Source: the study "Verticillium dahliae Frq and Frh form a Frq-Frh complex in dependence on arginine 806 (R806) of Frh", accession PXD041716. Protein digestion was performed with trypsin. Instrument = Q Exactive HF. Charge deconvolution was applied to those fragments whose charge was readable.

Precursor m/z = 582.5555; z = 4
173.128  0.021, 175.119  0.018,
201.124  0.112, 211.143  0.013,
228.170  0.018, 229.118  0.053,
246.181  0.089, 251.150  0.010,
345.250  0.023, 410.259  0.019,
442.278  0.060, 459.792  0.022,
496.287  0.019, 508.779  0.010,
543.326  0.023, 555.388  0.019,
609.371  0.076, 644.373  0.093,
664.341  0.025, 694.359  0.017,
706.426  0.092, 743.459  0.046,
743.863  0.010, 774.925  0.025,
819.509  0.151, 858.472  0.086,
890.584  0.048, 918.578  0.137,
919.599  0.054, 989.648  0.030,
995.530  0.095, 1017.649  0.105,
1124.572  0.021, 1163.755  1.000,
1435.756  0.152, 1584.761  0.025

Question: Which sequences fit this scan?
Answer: VEEGLNHLPTIEHDVTTPIGR
Chance of being right: 99%

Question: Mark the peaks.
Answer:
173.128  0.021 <n/a>, 175.119  0.018 <y1+>,
201.124  0.112 <a2+>, 211.143  0.013 <n/a>,
228.170  0.018 <n/a>, 229.118  0.053 <b2+>,
246.181  0.089 <n/a>, 251.150  0.010 <n/a>,
345.250  0.023 <n/a>, 410.259  0.019 <n/a>,
442.278  0.060 <y4+>, 459.792  0.022 <n/a>,
496.287  0.019 <n/a>, 508.779  0.010 <n/a>,
543.326  0.023 <y5+>, 555.388  0.019 <n/a>,
609.371  0.076 <n/a>, 644.373  0.093 <y6+>,
664.341  0.025 <n/a>, 694.359  0.017 <n/a>,
706.426  0.092 <n/a>, 743.459  0.046 <n/a>,
743.863  0.010 <n/a>, 774.925  0.025 <y14++>,
819.509  0.151 <n/a>, 858.472  0.086 <y8+>,
890.584  0.048 <n/a>, 918.578  0.137 <n/a>,
919.599  0.054 <n/a>, 989.648  0.030 <n/a>,
995.530  0.095 <y9+>, 1017.649  0.105 <n/a>,
1124.572  0.021 <y10+>, 1163.755  1.000 <n/a>,
1435.756  0.152 <y13+>, 1584.761  0.025 <b14+>

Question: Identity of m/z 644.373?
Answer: The peak at m/z 644.373 is y6+: the last 6 residues (TTPIGR), charge 1+.

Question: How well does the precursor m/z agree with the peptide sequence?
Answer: Since the calculated m/z is 582.5552, the error works out to +0.5 ppm.

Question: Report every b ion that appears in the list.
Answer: b2 and b14.

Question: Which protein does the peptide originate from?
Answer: uracil phosphoribosyltransferase (VDGE_30567, A0A2J8DZY6), residues 80 to 100 (other genes whose proteins hold it: 1).